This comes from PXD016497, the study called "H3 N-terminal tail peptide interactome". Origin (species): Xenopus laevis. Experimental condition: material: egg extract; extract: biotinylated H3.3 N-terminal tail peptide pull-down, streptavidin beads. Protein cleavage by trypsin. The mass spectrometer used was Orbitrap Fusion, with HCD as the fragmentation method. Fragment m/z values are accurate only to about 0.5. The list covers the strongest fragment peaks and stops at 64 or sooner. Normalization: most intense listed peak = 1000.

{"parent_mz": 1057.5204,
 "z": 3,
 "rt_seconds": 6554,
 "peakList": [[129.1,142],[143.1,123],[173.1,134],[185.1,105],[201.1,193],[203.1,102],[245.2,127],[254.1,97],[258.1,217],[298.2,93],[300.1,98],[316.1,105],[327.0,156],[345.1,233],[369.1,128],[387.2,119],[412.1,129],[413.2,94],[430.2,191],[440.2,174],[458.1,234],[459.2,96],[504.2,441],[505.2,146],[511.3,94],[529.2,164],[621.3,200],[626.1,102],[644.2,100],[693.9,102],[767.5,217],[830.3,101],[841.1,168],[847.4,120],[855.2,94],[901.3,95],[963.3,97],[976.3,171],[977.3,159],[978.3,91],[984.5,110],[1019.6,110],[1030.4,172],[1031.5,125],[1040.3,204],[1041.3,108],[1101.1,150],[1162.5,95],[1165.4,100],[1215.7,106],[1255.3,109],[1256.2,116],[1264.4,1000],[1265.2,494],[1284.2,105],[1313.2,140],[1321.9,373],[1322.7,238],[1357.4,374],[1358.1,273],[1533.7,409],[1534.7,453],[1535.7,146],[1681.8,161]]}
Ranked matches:
1) AADSLADPTEYENLFPGLKEAYAAEPFLK [0.90]
Modified residues: none
Bond coverage: 11 of 28
Residues whose order the peaks leave open: E10-L14, P16-E25, P26-K29
Marked peaks:
- y1-H2O, 129.1
- b2, 143.1
- b3, 258.1
- b4-H2O, 327.0
- b4, 345.1
- a5, 430.2
- b5-H2O, 440.2
- b5, 458.1
- b5 isotope, 459.2
- y4, 504.2
- y4 isotope, 505.2
- b6-H2O, 511.3
- b6, 529.2
- b7, 644.2
- y14^2, 767.5
- y15^2, 841.1
- y20^2, 1165.4
- y21^2, 1215.7
- y22^2, 1264.4
- y23^2, 1321.9
- y24^2, 1357.4
- y14, 1533.7
- y14 isotope, 1534.7